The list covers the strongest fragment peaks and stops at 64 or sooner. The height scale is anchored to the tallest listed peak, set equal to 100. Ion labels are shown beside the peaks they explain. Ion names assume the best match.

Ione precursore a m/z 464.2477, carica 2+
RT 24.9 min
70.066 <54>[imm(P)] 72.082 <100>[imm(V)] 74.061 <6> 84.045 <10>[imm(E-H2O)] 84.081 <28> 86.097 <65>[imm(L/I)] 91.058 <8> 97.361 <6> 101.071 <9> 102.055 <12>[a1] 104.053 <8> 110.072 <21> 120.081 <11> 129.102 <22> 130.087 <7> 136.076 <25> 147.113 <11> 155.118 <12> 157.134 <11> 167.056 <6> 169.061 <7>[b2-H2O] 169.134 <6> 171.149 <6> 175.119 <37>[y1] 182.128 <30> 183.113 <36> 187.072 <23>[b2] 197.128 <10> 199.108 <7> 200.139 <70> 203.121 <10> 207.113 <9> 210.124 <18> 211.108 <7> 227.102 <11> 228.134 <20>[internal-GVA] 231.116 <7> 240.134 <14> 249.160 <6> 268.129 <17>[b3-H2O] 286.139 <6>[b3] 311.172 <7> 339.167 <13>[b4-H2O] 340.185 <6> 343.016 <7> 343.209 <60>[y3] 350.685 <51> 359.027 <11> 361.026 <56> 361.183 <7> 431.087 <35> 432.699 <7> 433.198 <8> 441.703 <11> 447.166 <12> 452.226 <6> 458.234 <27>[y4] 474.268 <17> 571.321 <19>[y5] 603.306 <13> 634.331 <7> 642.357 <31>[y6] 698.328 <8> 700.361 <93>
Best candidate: EGVAIDPAR, 99%
Chemical formula: C39H66N12O14 | Calculated monoisotopic mass: 926.4821 Da | Precursor mass error: -1.4 ppm | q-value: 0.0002 | Protein: ATP-dependent dethiobiotin synthetase BioD (bioD, A1B658) | Location: 72-80 | Organism: Paracoccus denitrificans | Stretches of unproven order: E1-G2, P7-A8

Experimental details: The sample comes from Paracoccus denitrificans SD1. Digestion of the proteins employed trypsin. Instrument and fragmentation method: Orbitrap Exploris 480, HCD.